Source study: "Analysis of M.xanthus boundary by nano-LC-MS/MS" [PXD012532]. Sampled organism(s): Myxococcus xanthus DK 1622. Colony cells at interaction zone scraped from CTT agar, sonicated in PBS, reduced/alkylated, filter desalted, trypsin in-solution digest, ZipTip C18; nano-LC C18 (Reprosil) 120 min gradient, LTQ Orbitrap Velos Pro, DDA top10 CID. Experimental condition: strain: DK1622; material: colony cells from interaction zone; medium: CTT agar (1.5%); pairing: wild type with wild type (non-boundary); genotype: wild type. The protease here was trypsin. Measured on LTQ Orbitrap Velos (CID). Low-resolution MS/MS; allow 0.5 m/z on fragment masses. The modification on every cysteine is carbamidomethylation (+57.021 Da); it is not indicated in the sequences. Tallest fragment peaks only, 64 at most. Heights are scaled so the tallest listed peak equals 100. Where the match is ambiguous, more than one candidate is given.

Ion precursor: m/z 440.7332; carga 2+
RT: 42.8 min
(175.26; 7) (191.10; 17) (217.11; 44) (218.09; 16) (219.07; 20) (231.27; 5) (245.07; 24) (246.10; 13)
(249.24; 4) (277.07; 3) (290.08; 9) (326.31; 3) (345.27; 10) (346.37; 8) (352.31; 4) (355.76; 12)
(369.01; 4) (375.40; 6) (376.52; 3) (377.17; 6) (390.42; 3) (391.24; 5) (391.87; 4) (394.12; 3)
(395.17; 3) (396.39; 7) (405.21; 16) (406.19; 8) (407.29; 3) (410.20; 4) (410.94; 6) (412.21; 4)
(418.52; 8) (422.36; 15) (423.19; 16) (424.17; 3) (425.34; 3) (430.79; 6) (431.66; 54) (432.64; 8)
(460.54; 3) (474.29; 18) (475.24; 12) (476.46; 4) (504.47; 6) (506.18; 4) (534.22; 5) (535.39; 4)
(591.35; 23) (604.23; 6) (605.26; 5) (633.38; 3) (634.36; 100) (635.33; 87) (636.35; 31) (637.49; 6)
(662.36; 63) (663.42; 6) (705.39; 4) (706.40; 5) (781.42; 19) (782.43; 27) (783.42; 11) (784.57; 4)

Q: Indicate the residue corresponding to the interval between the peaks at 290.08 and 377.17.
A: The difference is 87.09, which corresponds to serine (S), residue mass 87.03.

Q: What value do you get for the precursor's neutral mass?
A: In daltons, 879.452, from (m/z − 1.00728) × 2.

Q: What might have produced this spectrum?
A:
#1 AFASEVTR (confidence 99%)

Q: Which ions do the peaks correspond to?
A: 175.26 y1; 191.10 a2; 219.07 b2; 290.08 b3; 375.40 y3; 377.17 b4; 405.21 y7^2; 431.66 precursor-18^2; 506.18 b5; 591.35 y5; 662.36 y6; 663.42 y6 13C; 706.40 b7

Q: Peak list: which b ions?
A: b2, b3, b4, b5 and b7.

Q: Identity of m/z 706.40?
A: You are looking at b7 at m/z 706.40, which corresponds to the first 7 residues (AFASEVT), charge 1+.

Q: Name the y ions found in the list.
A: y1, y3, y5, y6 and y7.